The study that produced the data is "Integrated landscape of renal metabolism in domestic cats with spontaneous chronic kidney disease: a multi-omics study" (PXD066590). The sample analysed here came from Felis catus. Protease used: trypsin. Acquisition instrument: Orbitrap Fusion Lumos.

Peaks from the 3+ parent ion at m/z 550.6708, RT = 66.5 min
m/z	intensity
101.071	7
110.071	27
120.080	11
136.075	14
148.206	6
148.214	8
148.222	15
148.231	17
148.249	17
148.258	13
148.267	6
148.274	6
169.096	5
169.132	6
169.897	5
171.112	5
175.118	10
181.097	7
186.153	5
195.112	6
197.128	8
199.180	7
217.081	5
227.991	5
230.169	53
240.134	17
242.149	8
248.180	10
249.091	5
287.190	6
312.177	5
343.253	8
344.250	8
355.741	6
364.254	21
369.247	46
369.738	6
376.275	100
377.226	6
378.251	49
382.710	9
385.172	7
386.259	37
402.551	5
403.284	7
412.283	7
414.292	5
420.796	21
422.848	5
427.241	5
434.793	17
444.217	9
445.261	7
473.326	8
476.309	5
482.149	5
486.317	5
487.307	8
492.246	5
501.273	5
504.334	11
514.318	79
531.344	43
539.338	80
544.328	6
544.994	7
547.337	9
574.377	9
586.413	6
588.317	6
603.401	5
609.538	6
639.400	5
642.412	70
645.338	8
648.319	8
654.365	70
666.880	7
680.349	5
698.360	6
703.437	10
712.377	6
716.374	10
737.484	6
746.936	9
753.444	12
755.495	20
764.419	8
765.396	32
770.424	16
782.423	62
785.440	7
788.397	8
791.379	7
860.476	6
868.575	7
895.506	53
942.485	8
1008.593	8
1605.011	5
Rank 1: GVQK[TMT6plex]ILQDYK[TMT6plex]
Match confidence: 99%
PTMs: a TMT 6/10/11-plex tag on K4 and a TMT 6/10/11-plex tag on K10
Error: -0.7 ppm
Bonds covered: 6 of 9
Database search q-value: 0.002
Observed mass: 1648.991 Da
Explained peaks:
ion	m/z
y1	376.275
y2	539.338
y3	654.365
y4	782.423
y5	895.506
y6	1008.593
b4	642.412
b5	755.495
b5 2+	378.251
b6	868.575
b6 2+	434.793
y4-H2O	764.419
y4-NH3	765.396
y4-H2O 2+	382.710
b5-H2O	737.484
b5-H2O 2+	369.247
b5-NH3 2+	369.738
p-NH3 3+	544.994
LQ internal	242.149
Imm-Q	101.071
Imm-Y	136.075
tag ion	230.169